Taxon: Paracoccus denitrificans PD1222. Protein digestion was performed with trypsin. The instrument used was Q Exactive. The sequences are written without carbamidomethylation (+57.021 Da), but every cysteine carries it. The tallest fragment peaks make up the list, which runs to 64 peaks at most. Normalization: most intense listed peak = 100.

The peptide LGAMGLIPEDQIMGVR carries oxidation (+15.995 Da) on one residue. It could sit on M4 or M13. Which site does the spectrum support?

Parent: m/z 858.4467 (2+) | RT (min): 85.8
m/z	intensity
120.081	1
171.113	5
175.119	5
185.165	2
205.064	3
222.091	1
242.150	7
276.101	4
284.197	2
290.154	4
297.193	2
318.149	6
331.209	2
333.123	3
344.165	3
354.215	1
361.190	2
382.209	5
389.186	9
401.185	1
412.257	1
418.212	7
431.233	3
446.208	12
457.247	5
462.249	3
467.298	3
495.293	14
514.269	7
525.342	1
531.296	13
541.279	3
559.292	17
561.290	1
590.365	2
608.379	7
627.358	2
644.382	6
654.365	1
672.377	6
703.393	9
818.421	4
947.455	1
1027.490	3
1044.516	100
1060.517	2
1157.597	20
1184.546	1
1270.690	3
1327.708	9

The observation of b6 at 559.292, y9 at 1044.516 and y10 at 1157.597 is consistent with M4 and inconsistent with M13. The modification sits at M4, so the peptide is LGAM[+15.9949]GLIPEDQIMGVR.

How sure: almost certain, 99%
Labelled peaks: b2 171.113, y1 175.119, int. M[+15.9949]G 205.064, b3 242.150, int. GAM[+15.9949] 276.101, int. GLI 284.197, int. M[+15.9949]GL 318.149, y3 331.209, int. GAM[+15.9949]G 333.123, a4 361.190, b5-CH4SO 382.209, b4 389.186, a5 418.212, int. M[+15.9949]GLI 431.233, b5 446.208, y4 462.249, b6-CH4SO 495.293, a6 531.296, b6-H2O 541.279, b6 559.292, b7-CH4SO 608.379, a7 644.382, b7-H2O 654.365, b7 672.377, y6 703.393, y7 818.421, y8 947.455, y9-NH3 1027.490, y9 1044.516, y10 1157.597, y11 1270.690, y12 1327.708